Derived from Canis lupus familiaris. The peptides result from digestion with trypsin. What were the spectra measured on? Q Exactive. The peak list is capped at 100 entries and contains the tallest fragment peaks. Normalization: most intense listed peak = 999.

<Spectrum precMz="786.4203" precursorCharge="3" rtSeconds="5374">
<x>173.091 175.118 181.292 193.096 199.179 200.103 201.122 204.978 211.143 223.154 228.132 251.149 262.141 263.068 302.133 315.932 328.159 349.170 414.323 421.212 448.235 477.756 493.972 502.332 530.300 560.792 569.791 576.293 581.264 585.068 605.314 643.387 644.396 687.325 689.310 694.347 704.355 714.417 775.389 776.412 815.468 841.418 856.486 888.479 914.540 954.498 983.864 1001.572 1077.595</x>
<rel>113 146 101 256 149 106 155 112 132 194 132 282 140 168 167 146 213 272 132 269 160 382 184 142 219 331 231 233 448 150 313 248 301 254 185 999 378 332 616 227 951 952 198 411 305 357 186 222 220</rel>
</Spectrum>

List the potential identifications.
1) HITDNIFLTTAEIIAQQVSDK 90%

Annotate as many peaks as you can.
y2 at 262.141 | y3 at 349.170 | y4 at 448.235 | y5 at 576.293 | y6 at 704.355 | y7 at 775.389 | y8 at 888.479 | y9 at 1001.572 | b2 at 251.149 | b5 at 581.264 | b6 at 694.347 | b7 at 841.418 | b7++ at 421.212 | b8 at 954.498 | b8++ at 477.756 | y6-NH3 at 687.325 | b10-H2O++ at 569.791 | b11-H2O++ at 605.314 | a2 at 223.154 | internal TA at 173.091 | internal AQ at 200.103 | internal NI at 228.132 | internal TAE at 302.133 | internal AQQ at 328.159

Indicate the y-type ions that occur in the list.
y2, y3, y4, y5, y6, y7, y8 and y9.

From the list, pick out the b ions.
b2, b5, b6, b7 and b8.